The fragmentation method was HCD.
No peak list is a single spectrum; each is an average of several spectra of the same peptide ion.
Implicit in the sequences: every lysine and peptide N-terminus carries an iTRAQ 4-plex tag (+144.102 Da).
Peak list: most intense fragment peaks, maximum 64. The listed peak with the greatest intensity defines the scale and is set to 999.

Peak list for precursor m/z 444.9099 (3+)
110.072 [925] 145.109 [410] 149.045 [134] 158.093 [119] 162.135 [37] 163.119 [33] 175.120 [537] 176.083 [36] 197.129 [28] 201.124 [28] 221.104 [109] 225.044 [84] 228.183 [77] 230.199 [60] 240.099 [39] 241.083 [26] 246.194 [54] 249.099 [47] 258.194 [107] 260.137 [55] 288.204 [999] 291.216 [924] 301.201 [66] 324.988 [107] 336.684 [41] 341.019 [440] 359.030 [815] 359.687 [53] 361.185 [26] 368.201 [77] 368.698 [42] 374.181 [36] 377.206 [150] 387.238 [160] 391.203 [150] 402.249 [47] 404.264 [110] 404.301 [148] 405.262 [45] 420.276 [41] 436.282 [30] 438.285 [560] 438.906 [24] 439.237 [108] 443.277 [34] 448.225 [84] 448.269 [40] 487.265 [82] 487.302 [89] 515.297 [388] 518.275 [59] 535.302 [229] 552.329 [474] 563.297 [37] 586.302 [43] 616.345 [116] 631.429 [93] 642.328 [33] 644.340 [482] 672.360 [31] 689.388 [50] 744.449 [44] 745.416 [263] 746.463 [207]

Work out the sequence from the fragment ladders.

For the precursor at m/z 444.9099 in charge state 3+, the neutral mass is 1331.708 Da.

With water plus a proton (19.018) as the starting point, the y ladder from the C-terminus reads:
y1 291.216: +272.198 = K(+144.10)
y2 438.285: +147.069 = F
y3 552.329: +114.044 = N
y4 689.388: +137.059 = H
From: last y ion; to: whole peptide (MH+); difference: 643.33 = residues left unassigned

b ladder, starting at 1.007 for a proton, read from the N-terminus:
b1 258.194: +257.187 = L/I with the terminal +144.10
b2 387.238: +129.044 = E
b3 515.297: +128.059 = Q
b4 644.340: +129.043 = E

The matched peptide reads LEQEHNFK and has a calculated mass of 1331.708 Da. Caveat: nothing in these steps tells L from I.

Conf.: 99%
Peak assignments: 110.07 immonium H, 145.11 cleaved tag, 230.20 a1+, 258.19 b1+, 291.22 y1+, 336.68 y4-NH3++, 387.24 b2+, 391.20 b5++, 420.28 y2-H2O+, 438.29 y2+, 438.91 parent-H2O+++, 439.24 parent-NH3+++, 448.23 b6++, 487.30 a3+, 515.30 b3+, 535.30 y3-NH3+, 552.33 y3+, 616.35 a4+, 644.34 b4+, 672.36 y4-NH3+, 689.39 y4+